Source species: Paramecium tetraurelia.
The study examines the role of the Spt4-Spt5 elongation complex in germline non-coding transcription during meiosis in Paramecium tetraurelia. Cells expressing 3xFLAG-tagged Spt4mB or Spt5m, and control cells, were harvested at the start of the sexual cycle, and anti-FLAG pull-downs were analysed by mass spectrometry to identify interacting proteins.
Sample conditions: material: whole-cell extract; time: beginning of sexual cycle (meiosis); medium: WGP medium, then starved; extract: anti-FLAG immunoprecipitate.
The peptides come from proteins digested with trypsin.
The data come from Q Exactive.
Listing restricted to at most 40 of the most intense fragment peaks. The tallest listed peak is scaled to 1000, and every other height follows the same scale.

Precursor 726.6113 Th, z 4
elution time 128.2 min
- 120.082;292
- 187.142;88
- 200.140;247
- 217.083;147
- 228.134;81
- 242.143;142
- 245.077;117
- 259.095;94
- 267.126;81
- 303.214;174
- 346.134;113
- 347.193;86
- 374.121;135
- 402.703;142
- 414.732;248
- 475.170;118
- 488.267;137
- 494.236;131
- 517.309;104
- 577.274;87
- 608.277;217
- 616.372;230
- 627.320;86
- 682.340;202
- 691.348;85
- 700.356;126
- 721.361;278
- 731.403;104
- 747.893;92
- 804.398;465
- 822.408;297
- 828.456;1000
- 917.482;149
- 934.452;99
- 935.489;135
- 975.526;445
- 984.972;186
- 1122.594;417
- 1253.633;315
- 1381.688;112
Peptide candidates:
1) NIEHNITITDEELQMFFPDVVDRK	99%
Molecular formula: C128H199N33O42S; Monoisotopic mass: 2902.4171 Da; Cleavages seen: 17 of 23; Species: Paramecium tetraurelia; Order not shown by the fragments: N1-I2, E3-H4, D10-E12, V21-D22, R23-K24
What each peak is:
- 120.082;292 (immonium F)
- 187.142;88 (unassigned)
- 200.140;247 (a2)
- 217.083;147 (internal TD)
- 228.134;81 (b2)
- 242.143;142 (unassigned)
- 245.077;117 (internal DE)
- 259.095;94 (unassigned)
- 267.126;81 (unassigned)
- 303.214;174 (y2)
- 346.134;113 (unassigned)
- 347.193;86 (unassigned)
- 374.121;135 (internal DEE)
- 402.703;142 (b7-H2O²⁺)
- 414.732;248 (y7²⁺)
- 475.170;118 (internal TDEE)
- 488.267;137 (y8²⁺)
- 494.236;131 (b4)
- 517.309;104 (y4)
- 577.274;87 (unassigned)
- 608.277;217 (b5)
- 616.372;230 (y5)
- 627.320;86 (y10²⁺)
- 682.340;202 (y11-H2O²⁺)
- 691.348;85 (y11²⁺)
- 700.356;126 (unassigned)
- 721.361;278 (b6)
- 731.403;104 (y6)
- 747.893;92 (y12²⁺)
- 804.398;465 (b7-H2O)
- 822.408;297 (b7)
- 828.456;1000 (y7)
- 917.482;149 (b8-H2O)
- 934.452;99 (y15²⁺)
- 935.489;135 (b8)
- 975.526;445 (y8)
- 984.972;186 (y16²⁺)
- 1122.594;417 (y9)
- 1253.633;315 (y10)
- 1381.688;112 (y11)